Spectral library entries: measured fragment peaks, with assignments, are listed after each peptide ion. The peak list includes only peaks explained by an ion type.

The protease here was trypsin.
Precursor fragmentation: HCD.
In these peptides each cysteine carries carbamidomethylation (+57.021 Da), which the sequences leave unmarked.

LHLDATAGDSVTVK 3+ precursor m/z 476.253
	147.113 = 931 "y(1)"
	215.140 = 55 "y(4)-NH3^2"
	223.155 = 467 "a(2)"
	244.093 = 65 "int AGD"
	246.180 = 71 "y(2)"
	251.150 = 1000 "b(2)"
	347.226 = 243 "y(3)"
	364.233 = 96 "b(3)"
	428.288 = 244 "y(4)-H2O"
	533.334 = 249 "y(5)"
	591.302 = 434 "b(12)^2"
	633.337 = 349 "b(6)-H2O"
	651.350 = 79 "b(6)"
	705.376 = 471 "y(7)"
Confidence: high, 90%

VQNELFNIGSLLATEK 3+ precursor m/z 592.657
	147.112 = 72 "y(1)"
	157.134 = 120 "int LA-CO"
	173.129 = 78 "int SL-CO"
	183.113 = 49 "int SL-H2O"
	185.128 = 174 "int LA"
	200.140 = 80 "a(2)"
	201.124 = 58 "int SL"
	211.107 = 43 "b(2)-NH3"
	215.138 = 25 "int EL-CO"
	216.098 = 50 "int NE-CO"
	226.082 = 28 "int NE-H2O"
	228.134 = 186 "b(2)"
	243.110 = 24 "int QN"
	243.133 = 23 "int EL"
	244.092 = 134 "int NE"
	258.145 = 127 "y(2)-H2O"
	262.118 = 131 "int FN"
	276.156 = 69 "y(2)"
	286.176 = 49 "int LAT"
	339.167 = 50 "int NEL-H2O"
	342.178 = 69 "b(3)"
	357.177 = 233 "int NEL"
	371.231 = 60 "int IGSL"
	372.152 = 74 "int QNE"
	375.204 = 28 "int LFN"
	377.202 = 231 "y(3)"
	430.229 = 113 "y(4)-H2O"
	448.240 = 300 "y(4)"
	471.220 = 194 "b(4)"
	485.238 = 56 "int QNEL"
	504.245 = 55 "int NELF"
	543.314 = 62 "y(5)-H2O"
	556.310 = 61 "a(5)"
	561.323 = 288 "y(5)"
	566.290 = 25 "b(5)-H2O"
	567.284 = 70 "b(5)-NH3"
	584.302 = 263 "b(5)"
	674.410 = 156 "y(6)"
	714.347 = 57 "b(6)-NH3"
	731.371 = 96 "b(6)"
	761.441 = 242 "y(7)"
	800.455 = 153 "y(8)-H2O"
	818.461 = 1000 "y(8)"
	827.404 = 21 "b(7)-H2O"
	828.386 = 154 "b(7)-NH3"
	845.418 = 126 "b(7)"
	931.549 = 117 "y(9)"
	1028.562 = 22 "y(10)-NH3"
	1045.597 = 25 "y(10)"
Confidence: very high, 99%

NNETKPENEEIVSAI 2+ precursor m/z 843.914
	203.139 = 286 "y(2)"
	212.066 = 96 "b(2)-NH3"
	229.093 = 379 "b(2)"
	290.172 = 99 "y(3)"
	341.110 = 82 "b(3)-NH3"
	358.136 = 368 "b(3)"
	459.185 = 272 "b(4)"
	528.735 = 99 "b(9)^2"
	584.250 = 107 "b(10)-H2O^2"
	587.283 = 216 "b(5)"
	593.252 = 647 "b(10)^2"
	684.321 = 228 "b(6)"
	1056.459 = 218 "b(9)"
	1168.485 = 224 "b(10)-NH3"
	1185.502 = 1000 "b(10)"
	1281.568 = 81 "b(11)-NH3"
	1282.569 = 107 "b(11)-NH3 isotope"
	1298.578 = 433 "b(11)"
Confidence: very high, 99%